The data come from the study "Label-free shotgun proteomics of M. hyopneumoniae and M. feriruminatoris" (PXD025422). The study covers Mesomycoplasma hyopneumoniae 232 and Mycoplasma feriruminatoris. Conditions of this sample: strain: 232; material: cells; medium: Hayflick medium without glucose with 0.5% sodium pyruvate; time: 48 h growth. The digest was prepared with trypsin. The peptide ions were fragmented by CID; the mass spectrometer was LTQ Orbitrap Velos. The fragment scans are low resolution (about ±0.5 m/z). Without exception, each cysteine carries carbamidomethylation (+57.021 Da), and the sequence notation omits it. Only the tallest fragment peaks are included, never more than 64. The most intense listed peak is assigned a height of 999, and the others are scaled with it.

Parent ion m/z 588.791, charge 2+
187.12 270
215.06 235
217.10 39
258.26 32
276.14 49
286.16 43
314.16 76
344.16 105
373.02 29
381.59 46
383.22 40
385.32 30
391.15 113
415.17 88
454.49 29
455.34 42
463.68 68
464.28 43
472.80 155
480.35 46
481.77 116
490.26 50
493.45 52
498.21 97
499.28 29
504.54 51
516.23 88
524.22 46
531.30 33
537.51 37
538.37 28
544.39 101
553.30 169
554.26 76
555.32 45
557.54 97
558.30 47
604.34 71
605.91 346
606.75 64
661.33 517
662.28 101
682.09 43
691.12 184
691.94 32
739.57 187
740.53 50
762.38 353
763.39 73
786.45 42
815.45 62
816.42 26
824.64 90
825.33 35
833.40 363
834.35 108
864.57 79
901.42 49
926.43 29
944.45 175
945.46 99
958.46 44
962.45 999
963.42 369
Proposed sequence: TIEATGNVDEK (99%)
Molecular formula: C48H81N13O21
Explained intensity: 65%
Bonds covered: 8 of 10
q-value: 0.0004
Neutral mass: 1175.567 Da
Residues the ladder does not order: T1-I2, E10-K11
Peak identities: 187.12 is a2, 215.06 is b2, 276.14 is y2, 344.16 is b3, 391.15 is y3, 415.17 is b4, 472.80 is y9-H2O^2, 481.77 is y9^2, 490.26 is y4, 498.21 is b5-H2O, 499.28 is b5-H2O isotope, 516.23 is b5, 604.34 is y5, 661.33 is y6, 662.28 is y6 isotope, 762.38 is y7, 763.39 is y7 isotope, 786.45 is b8, 815.45 is y8-H2O, 833.40 is y8, 834.35 is y8 isotope, 901.42 is b9, 944.45 is y9-H2O, 945.46 is y9-H2O isotope, 962.45 is y9, 963.42 is y9 isotope